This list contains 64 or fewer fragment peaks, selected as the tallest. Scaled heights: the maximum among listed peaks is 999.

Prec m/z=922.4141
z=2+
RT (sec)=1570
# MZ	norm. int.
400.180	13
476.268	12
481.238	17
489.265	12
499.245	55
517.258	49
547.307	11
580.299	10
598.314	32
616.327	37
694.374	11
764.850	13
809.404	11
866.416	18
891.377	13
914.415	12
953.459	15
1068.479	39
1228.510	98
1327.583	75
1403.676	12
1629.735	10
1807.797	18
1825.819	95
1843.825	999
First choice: ASGTTVVC(+57.02)DSGDFATIDK
Conf.: confident
Modified residues: carbamidomethylation on C8
Error: -9.2 ppm
Matched intensity: 89%
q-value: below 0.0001
From protein: Transaldolase (PDIGIT_LOCUS14027, A0A9W4UTG1)
Stretches of unproven order: A1-V6, T15-K18
Fragment ions: 400.18 -> b5-H2O | 476.27 -> y4 | 489.27 -> a6 | 499.25 -> b6-H2O | 517.26 -> b6 | 547.31 -> y5 | 598.31 -> b7-H2O | 616.33 -> b7 | 694.37 -> y6 | 809.40 -> y7 | 866.42 -> y8 | 891.38 -> b9 | 953.46 -> y9 | 1068.48 -> y10 | 1228.51 -> y11 | 1327.58 -> y12 | 1843.83 -> p

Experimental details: Taxonomy: Periconia digitata. Proteomic data were generated to support genome annotation of the fungus Periconia digitata, grown in several liquid media. Mycelium proteins were extracted sequentially with different buffers and analysed by LC-MS/MS. Peptides were produced with trypsin as the protease. Spectra were acquired on timsTOF Pro.